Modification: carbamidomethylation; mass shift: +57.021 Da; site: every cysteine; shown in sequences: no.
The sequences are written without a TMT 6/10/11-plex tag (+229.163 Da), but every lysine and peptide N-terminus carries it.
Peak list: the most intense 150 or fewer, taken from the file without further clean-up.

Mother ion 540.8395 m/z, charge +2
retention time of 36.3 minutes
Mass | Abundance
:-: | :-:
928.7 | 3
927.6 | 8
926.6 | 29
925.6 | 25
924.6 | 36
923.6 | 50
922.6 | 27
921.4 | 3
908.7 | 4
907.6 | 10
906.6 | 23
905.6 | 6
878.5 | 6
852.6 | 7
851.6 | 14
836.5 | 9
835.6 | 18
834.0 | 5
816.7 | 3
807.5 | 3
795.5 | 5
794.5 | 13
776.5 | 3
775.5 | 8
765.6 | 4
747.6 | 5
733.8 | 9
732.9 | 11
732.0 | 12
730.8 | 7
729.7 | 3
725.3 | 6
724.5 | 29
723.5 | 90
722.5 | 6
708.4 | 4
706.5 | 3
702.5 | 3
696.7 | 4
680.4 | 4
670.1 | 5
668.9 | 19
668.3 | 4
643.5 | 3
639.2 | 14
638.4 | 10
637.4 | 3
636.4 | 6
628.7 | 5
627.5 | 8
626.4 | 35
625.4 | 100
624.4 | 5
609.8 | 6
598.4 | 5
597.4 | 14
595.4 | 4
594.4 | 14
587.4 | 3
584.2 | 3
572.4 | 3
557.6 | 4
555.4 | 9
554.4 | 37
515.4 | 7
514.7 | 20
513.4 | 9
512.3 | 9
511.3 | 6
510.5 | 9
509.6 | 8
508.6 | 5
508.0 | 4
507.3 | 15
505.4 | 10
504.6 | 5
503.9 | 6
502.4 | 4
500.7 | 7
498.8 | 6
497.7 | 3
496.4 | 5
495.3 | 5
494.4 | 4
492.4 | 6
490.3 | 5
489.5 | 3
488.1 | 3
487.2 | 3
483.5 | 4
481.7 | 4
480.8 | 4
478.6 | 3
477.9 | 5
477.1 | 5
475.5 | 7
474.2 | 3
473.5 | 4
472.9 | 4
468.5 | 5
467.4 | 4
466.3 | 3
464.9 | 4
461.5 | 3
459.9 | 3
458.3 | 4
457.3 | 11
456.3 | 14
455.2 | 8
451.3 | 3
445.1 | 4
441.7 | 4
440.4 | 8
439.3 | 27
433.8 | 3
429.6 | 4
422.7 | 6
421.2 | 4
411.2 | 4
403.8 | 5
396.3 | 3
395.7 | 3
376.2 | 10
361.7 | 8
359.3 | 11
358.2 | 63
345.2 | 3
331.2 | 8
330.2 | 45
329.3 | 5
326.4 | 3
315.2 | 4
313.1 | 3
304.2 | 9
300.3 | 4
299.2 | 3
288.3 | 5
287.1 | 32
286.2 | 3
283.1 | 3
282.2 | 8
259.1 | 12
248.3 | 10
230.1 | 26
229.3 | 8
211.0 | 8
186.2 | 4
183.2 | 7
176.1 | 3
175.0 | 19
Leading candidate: GAPVAPLAR
Probability: 99%
Chemical formula: C46[13C]4H86N13[15N]O12 | Calculated monoisotopic mass: 1079.6654 Da | Mass error: -0.9 ppm | Matched intensity: 42% | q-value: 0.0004
Fragment matches: 625.4 [b5], 723.5 [y7], 358.2 [b2], 330.2 [a2], 554.4 [b4], 626.4 [y6], 287.1 [b1], 724.5 [y7 M+1], 439.3 [y4-NH3], 906.6 [b8], 175.0 [y1], 835.6 [b7], 456.3 [y4], 597.4 [a5], 794.5 [y8], 359.3 [y3], 907.6 [b8 M+1], 836.5 [b7 M+1], 555.4 [b4 M+1], 627.5 [y6 M+1], 440.4 [y4-NH3 M+1], 722.5 [b6], 795.5 [y8 M+1], 706.5 [y7-NH3]

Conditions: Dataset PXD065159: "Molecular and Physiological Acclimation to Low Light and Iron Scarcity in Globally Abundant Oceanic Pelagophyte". The sample was taken from Pelagomonas calceolata. The sample: strain: CCMP1756; material: cells; medium: Aquil synthetic seawater; mixed conditions: iron replete, deplete and resupply at high and low light, day and night, plus pooled reference; fraction: 9. The proteins underwent trypsin digestion. Precursors were fragmented using CID; instrument: LTQ Orbitrap Velos. Fragment tolerance: 0.5 m/z.